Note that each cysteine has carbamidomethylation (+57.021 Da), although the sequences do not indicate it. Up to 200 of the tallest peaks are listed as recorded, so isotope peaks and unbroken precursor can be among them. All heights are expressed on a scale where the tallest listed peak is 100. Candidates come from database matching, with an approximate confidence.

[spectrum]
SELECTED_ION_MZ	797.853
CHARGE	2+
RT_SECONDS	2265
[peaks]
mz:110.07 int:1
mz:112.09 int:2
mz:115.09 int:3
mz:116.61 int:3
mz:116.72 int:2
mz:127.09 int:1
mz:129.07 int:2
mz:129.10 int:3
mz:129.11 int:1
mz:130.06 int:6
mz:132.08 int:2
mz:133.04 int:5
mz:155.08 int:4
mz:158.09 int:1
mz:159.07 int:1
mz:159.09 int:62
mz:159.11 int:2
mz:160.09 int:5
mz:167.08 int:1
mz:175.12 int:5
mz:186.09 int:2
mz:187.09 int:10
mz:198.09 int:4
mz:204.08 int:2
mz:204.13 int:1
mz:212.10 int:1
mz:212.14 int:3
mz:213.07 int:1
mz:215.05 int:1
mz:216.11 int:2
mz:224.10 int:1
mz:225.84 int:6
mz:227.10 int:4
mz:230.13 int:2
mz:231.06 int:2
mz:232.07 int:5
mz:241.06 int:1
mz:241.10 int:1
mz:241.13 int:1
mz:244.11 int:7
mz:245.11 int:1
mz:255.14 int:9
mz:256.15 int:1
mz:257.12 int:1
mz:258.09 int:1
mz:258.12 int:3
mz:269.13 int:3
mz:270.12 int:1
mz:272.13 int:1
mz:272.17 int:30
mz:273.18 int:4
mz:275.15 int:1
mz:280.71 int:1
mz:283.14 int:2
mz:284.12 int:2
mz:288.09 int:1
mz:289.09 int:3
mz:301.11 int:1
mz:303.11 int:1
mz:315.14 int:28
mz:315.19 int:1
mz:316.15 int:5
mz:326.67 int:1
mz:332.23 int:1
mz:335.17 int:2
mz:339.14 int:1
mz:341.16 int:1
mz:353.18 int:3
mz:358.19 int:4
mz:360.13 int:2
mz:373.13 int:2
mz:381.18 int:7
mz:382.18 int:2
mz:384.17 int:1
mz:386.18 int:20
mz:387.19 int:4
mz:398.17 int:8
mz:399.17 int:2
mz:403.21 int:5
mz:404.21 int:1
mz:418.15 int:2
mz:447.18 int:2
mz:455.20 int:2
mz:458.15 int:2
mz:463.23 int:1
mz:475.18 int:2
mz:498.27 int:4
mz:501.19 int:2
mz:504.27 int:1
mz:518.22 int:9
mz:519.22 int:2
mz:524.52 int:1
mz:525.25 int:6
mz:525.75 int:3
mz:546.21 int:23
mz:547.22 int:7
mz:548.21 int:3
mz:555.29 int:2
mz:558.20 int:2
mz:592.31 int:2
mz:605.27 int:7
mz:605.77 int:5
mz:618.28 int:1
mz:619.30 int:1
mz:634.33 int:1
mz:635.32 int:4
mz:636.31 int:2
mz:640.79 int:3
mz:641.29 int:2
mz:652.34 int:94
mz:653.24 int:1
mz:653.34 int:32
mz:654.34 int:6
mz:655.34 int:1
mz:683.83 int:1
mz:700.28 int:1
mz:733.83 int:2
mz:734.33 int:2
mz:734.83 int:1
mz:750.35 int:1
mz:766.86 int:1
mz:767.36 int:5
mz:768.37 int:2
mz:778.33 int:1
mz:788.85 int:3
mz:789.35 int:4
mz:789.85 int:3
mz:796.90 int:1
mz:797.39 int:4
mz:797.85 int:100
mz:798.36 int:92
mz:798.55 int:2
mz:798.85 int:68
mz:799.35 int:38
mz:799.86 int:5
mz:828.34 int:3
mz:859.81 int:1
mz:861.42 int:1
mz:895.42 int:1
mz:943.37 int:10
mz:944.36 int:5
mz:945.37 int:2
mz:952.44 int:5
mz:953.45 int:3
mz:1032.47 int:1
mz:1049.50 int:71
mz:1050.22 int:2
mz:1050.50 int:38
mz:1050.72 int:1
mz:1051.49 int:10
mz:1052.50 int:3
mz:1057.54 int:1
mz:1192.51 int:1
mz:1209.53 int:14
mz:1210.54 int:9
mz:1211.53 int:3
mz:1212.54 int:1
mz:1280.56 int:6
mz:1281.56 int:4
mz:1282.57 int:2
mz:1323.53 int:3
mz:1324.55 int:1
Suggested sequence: AGWACPGQDPGPEPR (very strong)
Matched intensity: 87% | Cleavages seen: 12 of 14 | Protein match: Actin-related protein 5 (ACTR5, Q9H9F9) | Position in protein: 44-58 | Observed mass: 1593.691 Da | Order not fixed by the main ion series: A1-G2, P12-E13
Peak assignments: 175.12 y(1), 272.17 y(2), 498.27 y(4), 555.29 y(5), 652.34 y(6), 767.36 y(7), 895.42 y(8), 952.44 y(9), 1049.50 y(10), 525.25 y(10)++, 1209.53 y(11), 605.27 y(11)++, 1280.56 y(12), 640.79 y(12)++, 733.83 y(13)++, 129.07 b(2), 315.14 b(3), 386.18 b(4), 546.21 b(5), 700.28 b(7), 828.34 b(8), 943.37 b(9), 1323.53 b(13), 158.09 y(1)-NH3, 255.14 y(2)-NH3, 634.33 y(6)-H2O, 635.32 y(6)-NH3, 1032.47 y(10)-NH3, 1192.51 y(11)-NH3, 358.19 a(4), 518.22 a(5), 788.85 precursor-H2O++, 789.35 precursor-NH3++, 797.85 precursor++, 127.09 internal-PG-CO, 155.08 internal-PG, 186.09 internal-GQ, 204.08 internal-AC-CO, 216.11 internal-GW-CO, 227.10 internal-PE, 230.13 internal-WA-CO, 232.07 internal-AC, 244.11 internal-GW, 258.09 internal-CP, 258.12 internal-WA, 283.14 internal-PGQ, 284.12 internal-GPE, 301.11 internal-GQD, 398.17 internal-PGQD, 418.15 internal-WAC, 475.18 internal-GWAC, 112.09 imm(R-NH3), 129.11 imm(R), 133.04 imm(C(cam)), 159.09 imm(W), 160.09 imm(W) isotope, 245.11 internal-GW isotope, 256.15 y(2)-NH3 isotope, 273.18 y(2) isotope, 316.15 b(3) isotope, 387.19 b(4) isotope, 399.17 internal-PGQD isotope, 519.22 a(5) isotope, 525.75 y(10)++ isotope, 547.22 b(5) isotope, 605.77 y(11)++ isotope, 636.31 y(6)-NH3 isotope, 641.29 y(12)++ isotope, 653.34 y(6) isotope, 654.34 y(6) 2nd isotope, 655.34 y(6) 3rd isotope, 734.33 y(13)++ isotope, 734.83 y(13)++ 2nd isotope, 768.37 y(7) isotope, 789.85 precursor-NH3++ isotope, 798.36 precursor++ isotope, 798.85 precursor++ 2nd isotope, 799.35 precursor++ 3rd isotope, 944.36 b(9) isotope, 945.37 b(9) 2nd isotope, 953.45 y(9) isotope, 1050.50 y(10) isotope, 1051.49 y(10) 2nd isotope, 1052.50 y(10) 3rd isotope, 1210.54 y(11) isotope, 1211.53 y(11) 2nd isotope, 1212.54 y(11) 3rd isotope, 1281.56 y(12) isotope, 1282.57 y(12) 2nd isotope, 1324.55 b(13) isotope

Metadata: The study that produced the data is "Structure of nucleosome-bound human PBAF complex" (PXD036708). organism=Homo sapiens. Experimental condition: strain: Expi293F; material: purified recombinant PBAF complex bound to acetylated nucleosome; treatment: DSS cross-linking with ADP-BeF3. The peptides come from proteins digested with trypsin. Mass spectrometer Q Exactive, fragmentation HCD.